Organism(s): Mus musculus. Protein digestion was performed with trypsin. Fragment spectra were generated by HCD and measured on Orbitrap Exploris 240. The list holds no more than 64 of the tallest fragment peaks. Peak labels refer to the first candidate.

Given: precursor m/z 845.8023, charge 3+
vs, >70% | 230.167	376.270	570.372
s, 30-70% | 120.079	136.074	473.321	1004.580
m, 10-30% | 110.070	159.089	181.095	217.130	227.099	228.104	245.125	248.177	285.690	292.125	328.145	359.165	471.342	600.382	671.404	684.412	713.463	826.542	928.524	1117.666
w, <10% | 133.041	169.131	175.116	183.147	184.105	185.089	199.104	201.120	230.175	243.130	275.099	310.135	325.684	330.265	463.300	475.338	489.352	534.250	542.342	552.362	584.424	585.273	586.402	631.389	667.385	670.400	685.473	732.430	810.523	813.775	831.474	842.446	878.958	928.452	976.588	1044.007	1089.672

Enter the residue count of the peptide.
It contains 17 residues.

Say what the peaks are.
y1 at 376.270; y2 at 473.321; y3 at 570.372; y3(2+) at 285.690; y4 at 684.412; y5 at 831.474; y6 at 928.524; b2 at 292.125; b4 at 534.250; b6 at 1004.580; b7 at 1117.666; y3-18 at 552.362; y4-17 at 667.385; b2-17 at 275.099; a6 at 976.588; a7 at 1089.672; internal-PE-28 at 199.104; internal-PF-28 at 217.130; internal-PE at 227.099; internal-LE at 243.130; internal-PF at 245.125; internal-PET-18 at 310.135; internal-PET at 328.145; internal-PFN at 359.165; internal-IK[TMT6plex] at 471.342; internal-IK[TMT6plex]I at 584.424; internal-EIK[TMT6plex] at 600.382; internal-LEIK[TMT6plex] at 713.463; immonium F at 120.079; immonium Y at 136.074; tag ion at 230.167

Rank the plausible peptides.
YQLEIK[TMT6plex]IPETYPFNPPK[TMT6plex] (0.99)